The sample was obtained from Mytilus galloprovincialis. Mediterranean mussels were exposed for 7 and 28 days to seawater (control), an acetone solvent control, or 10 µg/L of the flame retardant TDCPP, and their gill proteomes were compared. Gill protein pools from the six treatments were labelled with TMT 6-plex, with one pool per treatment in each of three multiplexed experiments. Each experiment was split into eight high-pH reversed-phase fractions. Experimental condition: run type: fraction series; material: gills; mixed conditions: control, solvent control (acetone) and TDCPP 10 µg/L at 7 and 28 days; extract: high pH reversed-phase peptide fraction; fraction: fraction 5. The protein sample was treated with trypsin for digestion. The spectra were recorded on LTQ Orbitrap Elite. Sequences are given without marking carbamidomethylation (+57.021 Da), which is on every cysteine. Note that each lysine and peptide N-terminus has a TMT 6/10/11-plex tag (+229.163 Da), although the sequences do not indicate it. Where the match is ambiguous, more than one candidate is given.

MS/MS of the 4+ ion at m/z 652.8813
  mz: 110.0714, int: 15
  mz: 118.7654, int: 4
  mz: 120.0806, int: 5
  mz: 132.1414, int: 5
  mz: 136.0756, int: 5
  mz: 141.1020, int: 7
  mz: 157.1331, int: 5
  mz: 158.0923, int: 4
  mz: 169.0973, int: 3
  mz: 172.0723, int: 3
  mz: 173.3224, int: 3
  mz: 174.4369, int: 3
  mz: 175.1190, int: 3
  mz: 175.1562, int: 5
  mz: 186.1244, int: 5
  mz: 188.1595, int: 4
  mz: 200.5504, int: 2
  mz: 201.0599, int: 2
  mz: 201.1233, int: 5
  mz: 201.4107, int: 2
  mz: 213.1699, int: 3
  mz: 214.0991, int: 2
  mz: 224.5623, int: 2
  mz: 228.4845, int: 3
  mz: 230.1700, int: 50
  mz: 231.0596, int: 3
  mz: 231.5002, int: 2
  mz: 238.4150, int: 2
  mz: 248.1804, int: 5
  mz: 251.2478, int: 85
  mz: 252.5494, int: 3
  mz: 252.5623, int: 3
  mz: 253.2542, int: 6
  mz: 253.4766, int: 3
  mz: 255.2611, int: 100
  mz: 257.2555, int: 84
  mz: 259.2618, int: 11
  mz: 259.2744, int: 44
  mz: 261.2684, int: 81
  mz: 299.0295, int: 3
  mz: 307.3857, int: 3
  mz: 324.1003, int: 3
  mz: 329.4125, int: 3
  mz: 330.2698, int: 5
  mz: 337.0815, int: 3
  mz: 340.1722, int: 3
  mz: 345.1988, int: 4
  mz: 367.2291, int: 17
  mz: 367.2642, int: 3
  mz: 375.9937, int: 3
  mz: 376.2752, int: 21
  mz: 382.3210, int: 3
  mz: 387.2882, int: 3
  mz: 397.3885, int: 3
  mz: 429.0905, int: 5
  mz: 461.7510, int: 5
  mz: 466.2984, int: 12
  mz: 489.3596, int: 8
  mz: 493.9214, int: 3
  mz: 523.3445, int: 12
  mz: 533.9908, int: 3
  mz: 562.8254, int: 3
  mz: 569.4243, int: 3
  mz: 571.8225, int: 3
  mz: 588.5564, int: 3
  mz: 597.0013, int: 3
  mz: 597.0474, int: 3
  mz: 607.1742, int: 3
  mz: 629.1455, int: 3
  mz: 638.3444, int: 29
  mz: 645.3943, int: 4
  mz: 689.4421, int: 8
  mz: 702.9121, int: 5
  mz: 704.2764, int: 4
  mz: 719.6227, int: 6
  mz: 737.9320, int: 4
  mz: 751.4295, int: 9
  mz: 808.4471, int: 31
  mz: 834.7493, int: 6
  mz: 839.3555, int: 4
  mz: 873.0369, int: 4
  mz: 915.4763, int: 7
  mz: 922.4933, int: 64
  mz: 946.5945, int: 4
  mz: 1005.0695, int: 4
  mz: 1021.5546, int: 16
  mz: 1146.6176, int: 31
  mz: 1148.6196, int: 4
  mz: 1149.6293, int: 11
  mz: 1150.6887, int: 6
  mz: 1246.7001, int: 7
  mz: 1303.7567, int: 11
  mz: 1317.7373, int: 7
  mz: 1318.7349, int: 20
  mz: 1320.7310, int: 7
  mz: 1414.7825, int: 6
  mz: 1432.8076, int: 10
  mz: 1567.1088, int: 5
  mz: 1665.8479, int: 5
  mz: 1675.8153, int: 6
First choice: HVGDLGNVLANADGKAEIK (prob. 99%)
Elemental formula: C106[13C]12H197N28[15N]3O34; Calculated mass: 2607.4953 Da; Error: +0.3 ppm; Explained intensity: 27%; Bond coverage: 12 of 18; Protein's organism: Mytilus galloprovincialis; Precursor neutral mass: 2607.496 Da; Order not shown by the fragments: G3-D4, A10-N11, A12-K15, A16-E17
Peak identities: 376.28 [y1]; 489.36 [y2]; 689.44 [y4]; 645.39 [y8^2]; 737.93 [y10^2]; 367.23 [b1]; 466.30 [b2]; 638.34 [b4]; 751.43 [b5]; 808.45 [b6]; 922.49 [b7]; 461.75 [b7^2]; 1021.55 [b8]; 110.07 [immonium H]; 230.17 [intact tag]